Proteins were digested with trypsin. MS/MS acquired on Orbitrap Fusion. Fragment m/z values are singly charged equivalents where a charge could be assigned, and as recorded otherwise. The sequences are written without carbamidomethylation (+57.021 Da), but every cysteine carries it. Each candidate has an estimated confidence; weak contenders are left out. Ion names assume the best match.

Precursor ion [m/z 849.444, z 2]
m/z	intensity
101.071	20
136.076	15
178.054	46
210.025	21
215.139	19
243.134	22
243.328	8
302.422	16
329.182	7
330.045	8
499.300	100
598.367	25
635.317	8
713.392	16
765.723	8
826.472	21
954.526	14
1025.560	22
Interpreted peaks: y5 (499.300); y6 (598.367); y7 (713.392); y8 (826.472); y9 (954.526); y10 (1025.560); b2 (243.134); a2 (215.139); immonium Q (101.071)
Best candidate: LEASGSQAQLDVPGLGR
Reliability: 90%
Calculated monoisotopic mass: 1696.8744 Da | Measured neutral mass: 1696.873 Da | Stretches of unproven order: L1-E2, A3-Q7, P13-R17